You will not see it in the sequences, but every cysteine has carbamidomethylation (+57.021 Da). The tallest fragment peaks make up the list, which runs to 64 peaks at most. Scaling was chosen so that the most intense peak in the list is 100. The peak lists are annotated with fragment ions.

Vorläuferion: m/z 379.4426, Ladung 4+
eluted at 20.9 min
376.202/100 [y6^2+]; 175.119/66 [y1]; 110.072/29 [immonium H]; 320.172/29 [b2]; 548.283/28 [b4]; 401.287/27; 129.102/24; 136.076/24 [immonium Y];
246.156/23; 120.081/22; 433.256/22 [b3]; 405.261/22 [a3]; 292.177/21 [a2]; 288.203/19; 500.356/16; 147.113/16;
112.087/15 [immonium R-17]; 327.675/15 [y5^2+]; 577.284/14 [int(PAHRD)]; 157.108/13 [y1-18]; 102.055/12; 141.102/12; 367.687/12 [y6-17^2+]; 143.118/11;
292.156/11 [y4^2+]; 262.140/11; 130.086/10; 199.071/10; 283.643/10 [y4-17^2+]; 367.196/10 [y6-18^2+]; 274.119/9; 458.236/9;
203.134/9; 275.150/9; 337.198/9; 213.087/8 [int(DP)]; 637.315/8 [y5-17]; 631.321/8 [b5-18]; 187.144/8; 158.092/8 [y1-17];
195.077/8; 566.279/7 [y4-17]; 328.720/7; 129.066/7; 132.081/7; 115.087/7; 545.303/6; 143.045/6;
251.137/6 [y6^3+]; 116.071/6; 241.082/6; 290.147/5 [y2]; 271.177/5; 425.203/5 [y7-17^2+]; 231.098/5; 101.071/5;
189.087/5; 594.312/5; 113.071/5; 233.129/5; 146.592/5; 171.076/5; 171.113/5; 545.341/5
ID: RYIDTDPAHRDR, probability 99%
Modified residues: none | Theoretical neutral mass: 1513.7386 Da | Bond coverage: 8 of 11 | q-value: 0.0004 | Precursor neutral mass: 1513.741 Da | Order not fixed by the main ion series: R1-Y2, T5-D6, H9-R10

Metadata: Origin (species): Equus caballus. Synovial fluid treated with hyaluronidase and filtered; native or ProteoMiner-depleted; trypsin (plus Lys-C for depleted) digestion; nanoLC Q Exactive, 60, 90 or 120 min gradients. The sample: material: synovial fluid; extract: ProteoMiner depleted. The sample was digested using trypsin. For these measurements the instrument was Q Exactive.